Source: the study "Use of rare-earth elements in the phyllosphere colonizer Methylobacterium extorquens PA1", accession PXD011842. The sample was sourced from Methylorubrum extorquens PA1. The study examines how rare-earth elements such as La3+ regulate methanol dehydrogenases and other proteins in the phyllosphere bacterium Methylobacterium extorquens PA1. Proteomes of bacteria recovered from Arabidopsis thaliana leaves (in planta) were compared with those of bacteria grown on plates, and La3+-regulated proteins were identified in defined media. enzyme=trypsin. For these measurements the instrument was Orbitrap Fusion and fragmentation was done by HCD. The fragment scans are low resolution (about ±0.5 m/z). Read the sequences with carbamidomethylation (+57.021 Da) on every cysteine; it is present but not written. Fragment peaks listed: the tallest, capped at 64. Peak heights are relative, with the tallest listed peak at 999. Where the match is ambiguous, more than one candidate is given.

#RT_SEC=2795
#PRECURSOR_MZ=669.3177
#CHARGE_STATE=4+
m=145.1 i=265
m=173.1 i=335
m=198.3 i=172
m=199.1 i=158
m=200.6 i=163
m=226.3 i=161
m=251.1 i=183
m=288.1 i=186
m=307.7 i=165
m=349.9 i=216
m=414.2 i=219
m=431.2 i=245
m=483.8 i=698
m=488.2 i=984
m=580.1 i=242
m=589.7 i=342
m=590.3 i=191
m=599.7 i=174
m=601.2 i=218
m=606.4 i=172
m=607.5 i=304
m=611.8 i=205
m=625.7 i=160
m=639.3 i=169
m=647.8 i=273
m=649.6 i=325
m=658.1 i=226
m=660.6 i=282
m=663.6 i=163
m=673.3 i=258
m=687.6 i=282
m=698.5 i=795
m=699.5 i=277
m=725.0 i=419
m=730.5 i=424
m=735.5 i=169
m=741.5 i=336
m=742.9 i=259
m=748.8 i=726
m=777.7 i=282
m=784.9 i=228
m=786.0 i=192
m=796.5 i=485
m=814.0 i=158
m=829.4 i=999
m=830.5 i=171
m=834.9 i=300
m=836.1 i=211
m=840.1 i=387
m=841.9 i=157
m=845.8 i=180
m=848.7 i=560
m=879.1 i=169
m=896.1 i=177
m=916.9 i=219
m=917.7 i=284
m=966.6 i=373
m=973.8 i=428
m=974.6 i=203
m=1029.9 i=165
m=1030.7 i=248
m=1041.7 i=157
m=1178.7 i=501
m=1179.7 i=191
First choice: DGDGSALIIHANEDDHTSQPIGGAGAR (secure)
Modified residues: none
Chemical formula: C109H172N36O43
Precursor mass error: +1.4 ppm
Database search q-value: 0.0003
Residues whose order the peaks leave open: D1-G2, S5-A6, A11-Q19, G23-R27
Matched peaks: y6 = 488.2, y8 = 698.5, y22+++ or b22+++ = 748.8, y17++ = 848.7, y24+++ = 796.5, y19++ = 973.8, y21+++ = 725.0, b2 = 173.1, y19+++ = 649.6, y25+++ = 834.9, y23+++ = 777.7, y8 M+1 = 699.5, a2 = 145.1, y5 = 431.2, y18++ = 916.9, y7 = 601.2, y8++ = 349.9, y18+++ = 611.8, b3 = 288.1, y20++ = 1029.9